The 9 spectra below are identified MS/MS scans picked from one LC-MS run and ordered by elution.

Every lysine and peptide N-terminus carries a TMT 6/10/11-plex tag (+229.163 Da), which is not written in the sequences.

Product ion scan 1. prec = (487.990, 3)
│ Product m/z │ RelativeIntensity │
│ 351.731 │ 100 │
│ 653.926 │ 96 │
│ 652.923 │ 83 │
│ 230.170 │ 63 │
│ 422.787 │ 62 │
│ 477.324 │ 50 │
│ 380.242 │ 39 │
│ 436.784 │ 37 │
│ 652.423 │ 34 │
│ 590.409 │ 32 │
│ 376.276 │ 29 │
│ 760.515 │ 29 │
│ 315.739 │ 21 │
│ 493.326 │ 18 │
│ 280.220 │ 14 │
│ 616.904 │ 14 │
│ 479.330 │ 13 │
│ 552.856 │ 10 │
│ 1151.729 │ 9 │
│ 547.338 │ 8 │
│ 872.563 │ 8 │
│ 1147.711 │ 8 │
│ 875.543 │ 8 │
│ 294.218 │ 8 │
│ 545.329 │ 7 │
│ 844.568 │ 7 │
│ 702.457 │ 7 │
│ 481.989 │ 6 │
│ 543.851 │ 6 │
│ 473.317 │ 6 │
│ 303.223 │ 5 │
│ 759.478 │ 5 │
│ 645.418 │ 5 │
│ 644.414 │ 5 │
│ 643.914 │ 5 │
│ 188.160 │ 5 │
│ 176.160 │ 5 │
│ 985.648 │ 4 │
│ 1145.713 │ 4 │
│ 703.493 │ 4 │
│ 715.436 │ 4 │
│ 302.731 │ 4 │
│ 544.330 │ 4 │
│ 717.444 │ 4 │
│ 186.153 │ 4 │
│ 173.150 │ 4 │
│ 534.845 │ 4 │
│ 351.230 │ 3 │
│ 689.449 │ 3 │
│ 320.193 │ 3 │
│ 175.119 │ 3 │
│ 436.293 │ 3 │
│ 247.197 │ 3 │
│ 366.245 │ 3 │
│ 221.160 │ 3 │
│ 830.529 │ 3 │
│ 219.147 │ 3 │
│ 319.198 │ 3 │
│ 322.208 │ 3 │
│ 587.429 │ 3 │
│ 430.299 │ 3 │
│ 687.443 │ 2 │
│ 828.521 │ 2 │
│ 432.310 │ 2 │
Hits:
1) KDGIITK (confidence 99%)
Molecular formula: C58[13C]12H123N12[15N]3O17 | Intensity explained: 49% | Cleavages seen: 6 of 6
Fragment matches: 230.170 tag ion; 294.218 b1++; 351.731 b2++; 376.276 y1+; 380.242 b3++; 436.784 b4++; 477.324 y2+; 481.989 prec-H2O+++; 493.326 b5++; 534.845 b6-H2O++; 543.851 b6++; 587.429 b1+; 590.409 y3+; 702.457 b2+; 703.493 y4+; 759.478 b3+; 760.515 y5+; 844.568 a4+; 872.563 b4+; 875.543 y6+; 985.648 b5+

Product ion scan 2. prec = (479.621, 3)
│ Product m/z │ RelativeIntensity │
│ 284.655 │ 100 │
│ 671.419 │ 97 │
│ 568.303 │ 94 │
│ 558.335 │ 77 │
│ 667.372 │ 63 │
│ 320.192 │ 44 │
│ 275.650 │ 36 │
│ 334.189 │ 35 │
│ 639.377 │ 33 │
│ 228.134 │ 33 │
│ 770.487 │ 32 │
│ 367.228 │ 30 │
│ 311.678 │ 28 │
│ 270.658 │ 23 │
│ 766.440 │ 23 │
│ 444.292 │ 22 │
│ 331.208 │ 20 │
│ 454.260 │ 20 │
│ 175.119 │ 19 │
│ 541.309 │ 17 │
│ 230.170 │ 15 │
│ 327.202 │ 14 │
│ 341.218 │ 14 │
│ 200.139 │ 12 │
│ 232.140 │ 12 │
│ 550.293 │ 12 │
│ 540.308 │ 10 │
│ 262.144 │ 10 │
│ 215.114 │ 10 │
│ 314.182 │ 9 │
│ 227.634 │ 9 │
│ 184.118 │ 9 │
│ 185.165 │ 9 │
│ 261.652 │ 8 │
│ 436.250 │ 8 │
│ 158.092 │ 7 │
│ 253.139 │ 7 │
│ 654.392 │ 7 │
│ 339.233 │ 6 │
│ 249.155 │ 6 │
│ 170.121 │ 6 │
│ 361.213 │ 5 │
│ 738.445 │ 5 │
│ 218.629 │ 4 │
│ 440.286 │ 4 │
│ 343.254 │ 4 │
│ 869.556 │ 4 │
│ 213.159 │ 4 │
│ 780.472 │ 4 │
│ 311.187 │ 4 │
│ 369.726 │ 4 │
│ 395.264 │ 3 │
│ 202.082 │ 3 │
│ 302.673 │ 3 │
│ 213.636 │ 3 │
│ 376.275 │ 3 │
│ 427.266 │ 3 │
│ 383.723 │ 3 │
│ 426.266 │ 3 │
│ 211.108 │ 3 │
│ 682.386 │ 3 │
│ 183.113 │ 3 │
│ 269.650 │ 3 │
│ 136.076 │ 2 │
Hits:
1) HSNVVINLVGR (confidence 99%)
Molecular formula: C60[13C]4H110N19[15N]O17 | Intensity explained: 84% | Cleavages seen: 10 of 10
Fragment matches: 158.092 y1-NH3+; 175.119 y1+; 184.118 b1++; 185.165 internal VI-CO; 200.139 internal IN-CO; 202.082 internal SN; 213.159 internal VI; 215.114 y2-NH3+; 218.629 b2-H2O++; 227.634 b2++; 228.134 internal IN; 230.170 tag ion; 232.140 y2+; 275.650 b3-H2O++; 284.655 b3++; 314.182 y3-NH3+; 327.202 internal VIN; 331.208 y3+; 334.189 b4++; 339.233 a1+; 341.218 internal INL; 367.228 b1+; 383.723 b5++; 426.266 a2+; 427.266 y4-NH3+; 436.250 b2-H2O+; 440.286 internal VINL; 444.292 y4+; 454.260 b2+; 540.308 a3+; 541.309 y5-NH3+; 550.293 b3-H2O+; 558.335 y5+; 568.303 b3+; 639.377 a4+; 654.392 y6-NH3+; 667.372 b4+; 671.419 y6+; 738.445 a5+; 766.440 b5+; 770.487 y7+; 869.556 y8+

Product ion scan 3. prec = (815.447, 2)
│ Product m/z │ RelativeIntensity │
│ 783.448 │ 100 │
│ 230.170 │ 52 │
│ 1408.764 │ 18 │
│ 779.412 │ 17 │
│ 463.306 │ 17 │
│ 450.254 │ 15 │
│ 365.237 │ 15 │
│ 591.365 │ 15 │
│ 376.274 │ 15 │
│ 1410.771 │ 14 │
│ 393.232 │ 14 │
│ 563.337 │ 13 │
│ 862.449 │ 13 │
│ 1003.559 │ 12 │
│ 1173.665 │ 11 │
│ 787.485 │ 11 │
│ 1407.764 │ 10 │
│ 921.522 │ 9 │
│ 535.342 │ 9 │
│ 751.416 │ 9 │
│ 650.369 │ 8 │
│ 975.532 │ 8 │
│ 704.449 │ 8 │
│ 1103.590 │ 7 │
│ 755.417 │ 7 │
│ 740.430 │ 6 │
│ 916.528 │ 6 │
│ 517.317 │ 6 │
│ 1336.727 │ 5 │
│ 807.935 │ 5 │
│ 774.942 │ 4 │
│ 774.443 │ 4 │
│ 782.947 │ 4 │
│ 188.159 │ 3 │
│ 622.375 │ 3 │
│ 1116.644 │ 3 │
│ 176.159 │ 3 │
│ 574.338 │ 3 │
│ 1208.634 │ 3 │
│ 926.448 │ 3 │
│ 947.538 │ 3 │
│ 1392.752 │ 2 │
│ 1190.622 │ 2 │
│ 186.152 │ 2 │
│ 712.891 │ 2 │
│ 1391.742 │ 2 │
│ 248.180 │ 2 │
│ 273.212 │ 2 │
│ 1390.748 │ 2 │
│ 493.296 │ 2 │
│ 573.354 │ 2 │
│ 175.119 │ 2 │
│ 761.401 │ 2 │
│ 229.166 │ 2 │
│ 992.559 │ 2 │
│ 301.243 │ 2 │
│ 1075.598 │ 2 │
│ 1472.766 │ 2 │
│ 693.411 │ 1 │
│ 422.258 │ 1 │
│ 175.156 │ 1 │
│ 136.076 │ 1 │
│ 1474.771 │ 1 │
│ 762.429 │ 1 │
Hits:
1) YGLSEM(+15.99)IQSK (confidence 99%)
Molecular formula: C66[13C]8H122N14[15N]2O22S | Intensity explained: 75% | Cleavages seen: 9 of 9 | Source protein: Aspartate--tRNA ligase, cytoplasmic (AspRS, Q9XYM1) | Protein positions: 57-66
Fragment matches: 136.076 immonium Y; 230.170 tag ion; 365.237 a1+; 376.274 y1+; 393.232 b1+; 422.258 a2+; 450.254 b2+; 463.306 y2+; 535.342 a3+; 563.337 b3+; 573.354 y3-H2O+; 574.338 y3-NH3+; 591.365 y3+; 622.375 a4+; 650.369 b4+; 704.449 y4+; 751.416 a5+; 761.401 b5-H2O+; 779.412 b5+; 783.448 prec-CH4SO++; 787.485 y5-CH4SO+; 862.449 b6-CH4SO+; 916.528 y6-CH4SO+; 926.448 b6+; 975.532 b7-CH4SO+; 1003.559 y7-CH4SO+; 1103.590 b8-CH4SO+; 1116.644 y8-CH4SO+; 1173.665 y9-CH4SO+; 1190.622 b9-CH4SO+

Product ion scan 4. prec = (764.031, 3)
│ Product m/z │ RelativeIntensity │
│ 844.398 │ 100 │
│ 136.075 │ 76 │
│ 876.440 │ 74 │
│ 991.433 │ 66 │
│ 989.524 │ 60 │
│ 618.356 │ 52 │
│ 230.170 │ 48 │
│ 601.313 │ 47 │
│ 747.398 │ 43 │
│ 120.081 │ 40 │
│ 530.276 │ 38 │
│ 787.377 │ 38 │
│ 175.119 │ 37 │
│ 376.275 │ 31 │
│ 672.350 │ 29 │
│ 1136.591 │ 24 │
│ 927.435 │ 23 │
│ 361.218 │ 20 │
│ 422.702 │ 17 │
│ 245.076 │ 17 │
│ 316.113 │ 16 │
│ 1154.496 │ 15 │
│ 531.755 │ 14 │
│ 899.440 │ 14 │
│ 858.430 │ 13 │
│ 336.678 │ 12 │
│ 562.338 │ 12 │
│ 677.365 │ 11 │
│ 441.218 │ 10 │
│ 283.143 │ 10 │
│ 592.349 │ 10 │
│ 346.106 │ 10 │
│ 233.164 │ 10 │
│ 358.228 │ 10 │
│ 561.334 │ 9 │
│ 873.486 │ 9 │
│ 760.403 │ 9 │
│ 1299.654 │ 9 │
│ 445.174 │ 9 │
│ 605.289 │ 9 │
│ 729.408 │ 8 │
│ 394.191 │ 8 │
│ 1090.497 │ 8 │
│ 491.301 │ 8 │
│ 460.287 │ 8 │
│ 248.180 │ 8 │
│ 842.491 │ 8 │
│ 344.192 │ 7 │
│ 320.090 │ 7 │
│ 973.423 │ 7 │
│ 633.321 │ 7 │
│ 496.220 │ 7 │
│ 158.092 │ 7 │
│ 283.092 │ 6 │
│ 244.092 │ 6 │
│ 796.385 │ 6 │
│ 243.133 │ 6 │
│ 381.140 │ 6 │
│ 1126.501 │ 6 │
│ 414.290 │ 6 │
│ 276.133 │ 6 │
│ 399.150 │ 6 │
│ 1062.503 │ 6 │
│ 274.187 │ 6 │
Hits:
1) QGDAADGM(+15.99)YFIEEGTVSVR (confidence 99%)
Molecular formula: C95[13C]4H153N24[15N]O35S | Intensity explained: 76% | Cleavages seen: 17 of 18 | Source protein: cAMP-dependent protein kinase type II regulatory subunit (Pka-R2, P81900) | Protein positions: 272-290
Fragment matches: 120.081 immonium F; 136.075 immonium Y; 158.092 y1-NH3+; 175.119 y1+; 230.170 tag ion; 243.133 internal IE; 244.092 internal GDA; 274.187 y2+; 316.113 internal EEG; 320.090 internal DGM(+15.99); 344.192 y3-NH3+; 358.228 b1+; 361.218 y3+; 460.287 y4+; 530.276 b3+; 561.334 y5+; 601.313 b4+; 618.356 y6+; 672.350 b5+; 747.398 y7+; 787.377 b6+; 844.398 b7+; 858.430 y8-H2O+; 876.440 y8+; 927.435 b8-CH4SO+; 973.423 b8-H2O+; 989.524 y9+; 991.433 b8+; 1090.497 b9-CH4SO+; 1126.501 a9+; 1136.591 y10+; 1154.496 b9+; 1299.654 y11+

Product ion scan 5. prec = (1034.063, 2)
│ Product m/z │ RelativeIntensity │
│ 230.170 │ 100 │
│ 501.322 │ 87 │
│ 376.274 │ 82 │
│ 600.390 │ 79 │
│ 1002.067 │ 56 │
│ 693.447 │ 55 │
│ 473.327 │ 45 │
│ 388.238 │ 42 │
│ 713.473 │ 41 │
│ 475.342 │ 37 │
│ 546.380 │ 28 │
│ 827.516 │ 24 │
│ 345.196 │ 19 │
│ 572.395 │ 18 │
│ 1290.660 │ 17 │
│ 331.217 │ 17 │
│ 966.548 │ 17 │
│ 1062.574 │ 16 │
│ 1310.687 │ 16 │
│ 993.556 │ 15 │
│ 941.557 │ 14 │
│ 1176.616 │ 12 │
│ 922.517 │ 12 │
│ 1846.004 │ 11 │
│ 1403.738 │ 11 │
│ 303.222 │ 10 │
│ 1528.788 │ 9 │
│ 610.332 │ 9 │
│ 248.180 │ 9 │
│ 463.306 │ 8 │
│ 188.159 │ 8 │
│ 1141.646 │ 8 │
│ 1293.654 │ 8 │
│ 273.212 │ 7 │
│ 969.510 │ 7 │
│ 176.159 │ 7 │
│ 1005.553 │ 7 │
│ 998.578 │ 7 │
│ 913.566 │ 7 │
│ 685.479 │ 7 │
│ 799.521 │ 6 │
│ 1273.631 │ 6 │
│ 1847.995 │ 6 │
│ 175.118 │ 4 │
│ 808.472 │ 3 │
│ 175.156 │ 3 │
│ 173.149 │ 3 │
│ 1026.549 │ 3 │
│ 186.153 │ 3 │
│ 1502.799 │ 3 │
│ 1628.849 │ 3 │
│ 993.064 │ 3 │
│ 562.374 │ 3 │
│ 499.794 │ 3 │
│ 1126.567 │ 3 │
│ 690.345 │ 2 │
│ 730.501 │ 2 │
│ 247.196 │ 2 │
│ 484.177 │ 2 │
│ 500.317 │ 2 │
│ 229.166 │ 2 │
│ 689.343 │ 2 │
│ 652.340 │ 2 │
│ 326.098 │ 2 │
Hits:
1) TGIVLNNGM(+15.99)NDFAVK (confidence 99%)
Molecular formula: C85[13C]8H153N21[15N]2O27S | Intensity explained: 82% | Cleavages seen: 14 of 14
Fragment matches: 230.170 tag ion; 303.222 a1+; 331.217 b1+; 376.274 y1+; 388.238 b2+; 473.327 a3+; 475.342 y2+; 501.322 b3+; 546.380 y3+; 572.395 a4+; 600.390 b4+; 685.479 a5+; 693.447 y4+; 713.473 b5+; 799.521 a6+; 808.472 y5+; 827.516 b6+; 913.566 a7+; 922.517 y6+; 941.557 b7+; 998.578 b8+; 1002.067 prec-CH4SO++; 1005.553 y7-CH4SO+; 1062.574 y8-CH4SO+; 1126.567 y8+; 1176.616 y9-CH4SO+; 1290.660 y10-CH4SO+; 1310.687 b11-CH4SO+; 1403.738 y11-CH4SO+; 1528.788 b13-CH4SO+

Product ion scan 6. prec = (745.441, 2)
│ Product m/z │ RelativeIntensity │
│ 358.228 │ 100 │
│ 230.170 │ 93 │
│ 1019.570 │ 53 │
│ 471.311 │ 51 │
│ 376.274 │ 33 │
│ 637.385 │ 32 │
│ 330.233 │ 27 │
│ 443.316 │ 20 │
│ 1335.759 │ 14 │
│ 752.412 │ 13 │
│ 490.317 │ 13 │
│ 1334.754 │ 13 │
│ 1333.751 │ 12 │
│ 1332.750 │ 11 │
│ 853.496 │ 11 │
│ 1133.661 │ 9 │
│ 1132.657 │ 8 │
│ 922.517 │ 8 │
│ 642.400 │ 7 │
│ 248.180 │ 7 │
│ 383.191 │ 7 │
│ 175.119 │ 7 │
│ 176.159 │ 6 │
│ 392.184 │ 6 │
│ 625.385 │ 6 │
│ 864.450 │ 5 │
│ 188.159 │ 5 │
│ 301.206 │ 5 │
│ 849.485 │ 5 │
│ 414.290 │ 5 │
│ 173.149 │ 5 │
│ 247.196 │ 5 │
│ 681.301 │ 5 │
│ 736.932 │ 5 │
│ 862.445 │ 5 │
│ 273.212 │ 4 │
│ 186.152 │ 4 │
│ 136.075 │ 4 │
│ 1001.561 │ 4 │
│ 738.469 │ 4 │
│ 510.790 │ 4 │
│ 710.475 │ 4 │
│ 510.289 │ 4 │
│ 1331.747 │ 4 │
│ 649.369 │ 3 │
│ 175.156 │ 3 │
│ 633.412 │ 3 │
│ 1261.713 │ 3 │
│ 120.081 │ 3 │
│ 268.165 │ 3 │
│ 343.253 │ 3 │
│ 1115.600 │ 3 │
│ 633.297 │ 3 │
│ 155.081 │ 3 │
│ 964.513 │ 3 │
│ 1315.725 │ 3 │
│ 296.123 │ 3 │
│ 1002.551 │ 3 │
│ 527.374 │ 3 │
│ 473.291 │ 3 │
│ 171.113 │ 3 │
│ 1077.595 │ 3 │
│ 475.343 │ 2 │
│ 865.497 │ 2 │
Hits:
1) QLPGIDFNK (confidence 99%)
Molecular formula: C63[13C]8H114N14[15N]2O18 | Intensity explained: 74% | Cleavages seen: 8 of 8 | Source protein: Mediator of RNA polymerase II transcription subunit 9 (MED9, A1ZB42) | Protein positions: 107-115
Fragment matches: 120.081 immonium F; 155.081 internal PG; 171.113 internal GI; 230.170 tag ion; 268.165 internal LPG; 330.233 a1+; 358.228 b1+; 376.274 y1+; 383.191 internal PGID; 443.316 a2+; 471.311 b2+; 473.291 y2-NH3+; 490.317 y2+; 510.289 y7++; 510.790 y7++ isotope; 625.385 b4+; 637.385 y3+; 710.475 a5+; 736.932 prec-NH3++; 738.469 b5+; 752.412 y4+; 853.496 b6+; 865.497 y5+; 922.517 y6+; 1001.561 y7-H2O+; 1002.551 y7-NH3+; 1019.570 y7+; 1132.657 y8+; 1133.661 y8+ isotope

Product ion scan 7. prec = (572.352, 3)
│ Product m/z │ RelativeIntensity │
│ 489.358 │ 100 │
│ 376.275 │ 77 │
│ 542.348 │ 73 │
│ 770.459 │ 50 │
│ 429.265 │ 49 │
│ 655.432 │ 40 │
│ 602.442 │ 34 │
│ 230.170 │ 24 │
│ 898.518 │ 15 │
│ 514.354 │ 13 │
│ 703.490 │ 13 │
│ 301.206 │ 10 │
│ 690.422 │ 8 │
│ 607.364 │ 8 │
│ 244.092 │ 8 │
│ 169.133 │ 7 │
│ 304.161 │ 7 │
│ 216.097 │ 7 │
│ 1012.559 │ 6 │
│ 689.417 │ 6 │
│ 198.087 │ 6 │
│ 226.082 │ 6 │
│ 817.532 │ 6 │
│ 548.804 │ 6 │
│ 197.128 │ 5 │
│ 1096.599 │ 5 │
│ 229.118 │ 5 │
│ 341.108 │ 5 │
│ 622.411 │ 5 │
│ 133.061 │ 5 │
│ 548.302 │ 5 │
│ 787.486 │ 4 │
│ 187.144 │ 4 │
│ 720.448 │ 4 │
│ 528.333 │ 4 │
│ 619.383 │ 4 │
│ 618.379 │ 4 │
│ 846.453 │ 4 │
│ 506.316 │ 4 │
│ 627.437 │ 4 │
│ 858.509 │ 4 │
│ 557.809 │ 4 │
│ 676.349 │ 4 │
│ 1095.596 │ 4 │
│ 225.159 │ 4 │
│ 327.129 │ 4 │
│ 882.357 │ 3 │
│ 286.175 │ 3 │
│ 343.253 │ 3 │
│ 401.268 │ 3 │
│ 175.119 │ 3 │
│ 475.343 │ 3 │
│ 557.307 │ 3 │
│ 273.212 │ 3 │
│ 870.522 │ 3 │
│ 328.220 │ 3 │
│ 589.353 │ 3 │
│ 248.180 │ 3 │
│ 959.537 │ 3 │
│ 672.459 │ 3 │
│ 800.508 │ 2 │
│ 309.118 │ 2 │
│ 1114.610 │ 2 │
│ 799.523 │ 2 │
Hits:
1) AQLLDQNTLLK (confidence 99%)
Molecular formula: C71[13C]8H137N17[15N]2O22 | Intensity explained: 77% | Cleavages seen: 10 of 10 | Source protein: General vesicular transport factor p115 (p115, Q9W3N6) | Protein positions: 700-710
Fragment matches: 198.087 internal NT-H2O; 216.097 internal NT; 229.118 internal LD; 230.170 tag ion; 244.092 internal DQ; 273.212 a1+; 301.206 b1+; 328.220 internal TLL; 376.275 y1+; 401.268 a2+; 429.265 b2+; 489.358 y2+; 514.354 a3+; 542.348 b3+; 602.442 y3+; 627.437 a4+; 655.432 b4+; 703.490 y4+; 770.459 b5+; 799.523 y5-H2O+; 800.508 y5-NH3+; 817.532 y5+; 870.522 a6+; 898.518 b6+; 1012.559 b7+; 1095.596 b8-H2O+
Probably mixed in: GYPEVALHFVK (3+, m/z 573.34): 475.343 y2+; 622.411 y3+; 676.349 b4+; 846.453 b6+; 959.537 b7+; 1096.599 b8+

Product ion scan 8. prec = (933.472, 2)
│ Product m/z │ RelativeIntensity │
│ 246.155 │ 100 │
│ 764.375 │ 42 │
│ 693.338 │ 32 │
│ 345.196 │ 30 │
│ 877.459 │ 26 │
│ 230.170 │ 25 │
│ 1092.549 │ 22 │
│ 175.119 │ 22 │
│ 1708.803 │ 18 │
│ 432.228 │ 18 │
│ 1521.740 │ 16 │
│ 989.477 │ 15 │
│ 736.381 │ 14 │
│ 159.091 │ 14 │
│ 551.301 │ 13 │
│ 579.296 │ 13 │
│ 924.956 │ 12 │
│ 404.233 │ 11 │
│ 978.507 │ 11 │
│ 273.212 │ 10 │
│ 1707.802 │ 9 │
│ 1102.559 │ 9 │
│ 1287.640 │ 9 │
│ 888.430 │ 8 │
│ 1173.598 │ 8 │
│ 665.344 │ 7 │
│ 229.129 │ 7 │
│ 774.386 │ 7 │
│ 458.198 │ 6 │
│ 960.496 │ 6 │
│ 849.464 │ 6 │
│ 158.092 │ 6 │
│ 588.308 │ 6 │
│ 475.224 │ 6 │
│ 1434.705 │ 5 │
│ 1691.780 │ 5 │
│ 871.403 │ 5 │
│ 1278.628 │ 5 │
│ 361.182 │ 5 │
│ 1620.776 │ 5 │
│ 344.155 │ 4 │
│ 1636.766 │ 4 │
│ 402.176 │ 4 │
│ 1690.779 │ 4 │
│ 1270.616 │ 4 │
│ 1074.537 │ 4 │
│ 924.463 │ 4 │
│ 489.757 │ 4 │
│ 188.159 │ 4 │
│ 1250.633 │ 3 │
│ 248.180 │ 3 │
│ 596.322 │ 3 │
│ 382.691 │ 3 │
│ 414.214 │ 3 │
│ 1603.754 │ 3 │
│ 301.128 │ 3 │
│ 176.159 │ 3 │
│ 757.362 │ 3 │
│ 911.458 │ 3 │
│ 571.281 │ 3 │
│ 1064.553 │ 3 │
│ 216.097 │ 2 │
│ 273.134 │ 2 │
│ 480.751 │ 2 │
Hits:
1) DSFNALTNWLNDAR (confidence 99%)
Molecular formula: C79[13C]4H125N22[15N]O26 | Intensity explained: 89% | Cleavages seen: 13 of 13
Fragment matches: 158.092 y1-NH3+; 159.091 immonium W; 175.119 y1+; 216.097 internal TN; 229.129 y2-NH3+; 230.170 tag ion; 246.155 y2+; 273.134 internal NW-CO; 301.128 internal NW; 344.155 y3-NH3+; 345.196 b1+; 361.182 y3+; 402.176 internal TNW; 404.233 a2+; 414.214 b2-H2O+; 432.228 b2+; 458.198 y4-NH3+; 475.224 y4+; 551.301 a3+; 571.281 y5-NH3+; 579.296 b3+; 588.308 y5+; 665.344 a4+; 693.338 b4+; 736.381 a5+; 757.362 y6-NH3+; 764.375 b5+; 774.386 y6+; 849.464 a6+; 871.403 y7-NH3+; 877.459 b6+; 888.430 y7+; 924.463 prec-H2O++; 924.956 prec-NH3++; 960.496 b7-H2O+; 978.507 b7+; 989.477 y8+; 1064.553 a8+; 1074.537 b8-H2O+; 1092.549 b8+; 1102.559 y9+; 1173.598 y10+; 1250.633 a9+; 1270.616 y11-NH3+; 1278.628 b9+; 1287.640 y11+; 1434.705 y12+; 1521.740 y13+; 1603.754 b12-NH3+; 1620.776 b12+

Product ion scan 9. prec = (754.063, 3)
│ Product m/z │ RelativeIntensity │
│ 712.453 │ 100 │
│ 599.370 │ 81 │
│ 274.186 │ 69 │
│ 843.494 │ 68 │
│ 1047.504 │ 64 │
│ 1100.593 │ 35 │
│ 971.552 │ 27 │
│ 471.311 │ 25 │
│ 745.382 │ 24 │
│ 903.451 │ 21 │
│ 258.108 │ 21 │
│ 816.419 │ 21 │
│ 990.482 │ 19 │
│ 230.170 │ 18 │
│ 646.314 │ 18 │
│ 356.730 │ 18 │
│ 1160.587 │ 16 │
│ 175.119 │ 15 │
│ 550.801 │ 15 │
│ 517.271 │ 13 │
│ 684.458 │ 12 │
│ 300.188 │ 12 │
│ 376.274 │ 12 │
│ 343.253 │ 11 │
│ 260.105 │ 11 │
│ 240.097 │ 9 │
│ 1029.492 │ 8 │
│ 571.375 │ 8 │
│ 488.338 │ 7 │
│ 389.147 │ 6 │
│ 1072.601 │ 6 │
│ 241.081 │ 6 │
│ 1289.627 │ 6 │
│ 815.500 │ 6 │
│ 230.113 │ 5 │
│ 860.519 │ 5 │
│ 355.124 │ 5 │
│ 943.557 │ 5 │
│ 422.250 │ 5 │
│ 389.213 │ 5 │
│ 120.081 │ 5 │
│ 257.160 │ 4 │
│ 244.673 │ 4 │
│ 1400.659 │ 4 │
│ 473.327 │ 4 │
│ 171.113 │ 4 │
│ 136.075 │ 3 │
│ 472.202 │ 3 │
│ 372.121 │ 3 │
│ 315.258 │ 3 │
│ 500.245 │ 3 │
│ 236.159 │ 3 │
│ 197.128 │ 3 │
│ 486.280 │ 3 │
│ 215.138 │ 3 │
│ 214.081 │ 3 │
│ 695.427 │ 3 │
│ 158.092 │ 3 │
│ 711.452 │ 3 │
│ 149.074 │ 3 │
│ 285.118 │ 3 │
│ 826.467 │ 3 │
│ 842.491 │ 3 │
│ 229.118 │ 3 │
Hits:
1) LQQLMQELGSSAVEQDVR (confidence 99%)
Molecular formula: C92[13C]4H163N26[15N]O33S | Intensity explained: 86% | Cleavages seen: 17 of 17 | Source protein: Activated Cdc42 kinase Ack (Ack, Q9VZI2) | Protein positions: 1001-1018
Fragment matches: 158.092 y1-NH3+; 171.113 internal LG; 175.119 y1+; 229.118 internal VE; 230.113 internal QE-CO; 230.170 tag ion; 240.097 internal QE-H2O; 257.160 y2-NH3+; 258.108 internal QE; 260.105 internal MQ; 274.186 y2+; 315.258 a1+; 343.253 b1+; 389.147 internal MQE; 389.213 y3+; 471.311 b2+; 472.202 internal VEQD; 500.245 y4-NH3+; 517.271 y4+; 571.375 a3+; 599.370 b3+; 646.314 y5+; 684.458 a4+; 695.427 b4-NH3+; 712.453 b4+; 745.382 y6+; 815.500 a5+; 816.419 y7+; 826.467 b5-NH3+; 843.494 b5+; 903.451 y8+; 943.557 a6+; 971.552 b6+; 990.482 y9+; 1029.492 y10-H2O+; 1047.504 y10+; 1072.601 a7+; 1100.593 b7+; 1160.587 y11+; 1289.627 y12+; 1400.659 y13-NH3+

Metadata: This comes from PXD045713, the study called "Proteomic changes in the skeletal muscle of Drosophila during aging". The sample under study is from Drosophila melanogaster. Sample details: run type: fraction series; strain: w1118; material: thorax (skeletal muscle), male; mixed conditions: age 1 week and 8 weeks; fraction: 2. The digestion used trypsin. MS/MS on Orbitrap Fusion, fragmentation by HCD.